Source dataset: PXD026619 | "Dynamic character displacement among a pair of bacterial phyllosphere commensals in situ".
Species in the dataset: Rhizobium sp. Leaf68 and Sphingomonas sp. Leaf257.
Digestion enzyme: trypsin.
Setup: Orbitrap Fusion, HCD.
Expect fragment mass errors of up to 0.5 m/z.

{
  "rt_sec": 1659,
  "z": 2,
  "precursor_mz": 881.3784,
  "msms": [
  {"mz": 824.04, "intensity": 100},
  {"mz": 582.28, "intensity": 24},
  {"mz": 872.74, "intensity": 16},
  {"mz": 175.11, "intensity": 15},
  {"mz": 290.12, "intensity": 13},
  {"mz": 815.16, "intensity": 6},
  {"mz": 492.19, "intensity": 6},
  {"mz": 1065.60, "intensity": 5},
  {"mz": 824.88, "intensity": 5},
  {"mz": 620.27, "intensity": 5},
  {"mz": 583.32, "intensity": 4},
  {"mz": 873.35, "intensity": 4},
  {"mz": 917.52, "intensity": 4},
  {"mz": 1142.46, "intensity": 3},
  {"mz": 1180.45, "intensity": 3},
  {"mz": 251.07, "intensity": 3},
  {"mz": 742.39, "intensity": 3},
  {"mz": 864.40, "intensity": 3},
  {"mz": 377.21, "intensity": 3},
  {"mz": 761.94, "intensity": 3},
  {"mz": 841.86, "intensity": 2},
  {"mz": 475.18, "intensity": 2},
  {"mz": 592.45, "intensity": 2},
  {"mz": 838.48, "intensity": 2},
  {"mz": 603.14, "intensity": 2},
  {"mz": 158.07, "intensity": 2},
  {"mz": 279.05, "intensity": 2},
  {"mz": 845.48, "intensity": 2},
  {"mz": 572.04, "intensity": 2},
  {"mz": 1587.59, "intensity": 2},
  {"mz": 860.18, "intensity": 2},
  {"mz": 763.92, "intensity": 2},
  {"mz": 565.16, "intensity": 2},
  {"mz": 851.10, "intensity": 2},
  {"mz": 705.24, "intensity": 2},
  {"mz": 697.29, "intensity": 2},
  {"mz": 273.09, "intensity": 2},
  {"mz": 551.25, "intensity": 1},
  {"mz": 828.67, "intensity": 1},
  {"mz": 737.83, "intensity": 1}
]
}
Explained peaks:
158.07 y1-NH3
175.11 y1
251.07 a2
273.09 y2-NH3
279.05 b2
290.12 y2
475.18 b4-NH3
492.19 b4
582.28 y4
583.32 y4 M+1
603.14 b5-NH3
620.27 b5
697.29 y5
742.39 y12²⁺
824.04 y13²⁺
917.52 y7
1065.60 b9
1142.46 y9
1180.45 b10
1587.59 b13
First choice: DYGRQPQGYDYEDR 99%
Modified residues: none
Chemical formula: C75H104N22O28
Precursor error: +1.8 ppm
Share of listed intensity explained: 77%
Bond coverage: 9 of 13
Order not shown by the fragments: G3-R4, P6-Q7, G8-Y9, Y11-E12